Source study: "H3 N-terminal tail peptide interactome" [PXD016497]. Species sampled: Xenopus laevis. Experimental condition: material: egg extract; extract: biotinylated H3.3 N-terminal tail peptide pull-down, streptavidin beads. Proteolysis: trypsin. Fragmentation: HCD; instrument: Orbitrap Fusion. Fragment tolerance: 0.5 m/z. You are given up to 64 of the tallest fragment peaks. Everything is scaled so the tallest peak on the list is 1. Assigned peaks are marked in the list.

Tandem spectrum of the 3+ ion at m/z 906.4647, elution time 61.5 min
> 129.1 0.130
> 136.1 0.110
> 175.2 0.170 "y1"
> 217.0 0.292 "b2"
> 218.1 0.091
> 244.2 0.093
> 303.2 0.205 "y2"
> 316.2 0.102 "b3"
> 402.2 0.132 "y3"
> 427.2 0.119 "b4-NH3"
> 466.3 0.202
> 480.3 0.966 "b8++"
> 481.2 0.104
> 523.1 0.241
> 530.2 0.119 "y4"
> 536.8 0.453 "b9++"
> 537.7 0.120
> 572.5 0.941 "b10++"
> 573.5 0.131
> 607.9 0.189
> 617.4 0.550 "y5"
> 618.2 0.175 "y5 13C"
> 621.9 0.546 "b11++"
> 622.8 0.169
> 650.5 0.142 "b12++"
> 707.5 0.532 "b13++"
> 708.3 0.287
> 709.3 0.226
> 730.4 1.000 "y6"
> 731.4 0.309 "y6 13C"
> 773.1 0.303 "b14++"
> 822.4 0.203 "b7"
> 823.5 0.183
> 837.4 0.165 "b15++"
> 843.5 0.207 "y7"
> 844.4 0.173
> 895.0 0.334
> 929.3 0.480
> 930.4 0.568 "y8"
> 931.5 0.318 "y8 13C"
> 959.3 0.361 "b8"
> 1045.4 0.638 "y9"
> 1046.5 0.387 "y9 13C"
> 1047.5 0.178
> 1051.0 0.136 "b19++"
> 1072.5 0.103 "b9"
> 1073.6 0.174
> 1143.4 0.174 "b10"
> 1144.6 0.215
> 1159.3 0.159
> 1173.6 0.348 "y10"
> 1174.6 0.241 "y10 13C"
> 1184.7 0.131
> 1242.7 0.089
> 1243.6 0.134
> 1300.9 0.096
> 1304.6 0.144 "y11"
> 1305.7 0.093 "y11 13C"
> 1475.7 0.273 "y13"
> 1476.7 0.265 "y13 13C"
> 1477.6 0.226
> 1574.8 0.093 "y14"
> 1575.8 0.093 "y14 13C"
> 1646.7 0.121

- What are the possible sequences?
  SEVQHQLHIAVGNMQDSILSQVQR
ID confidence: very high, 99%

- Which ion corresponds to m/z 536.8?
  m/z 536.8, ion b9++, the first 9 residues (SEVQHQLHI), charge 2+.

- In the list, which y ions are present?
  y1, y2, y3, y4, y5, y6, y7, y8, y9, y10, y11, y13 and y14.

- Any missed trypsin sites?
  Zero.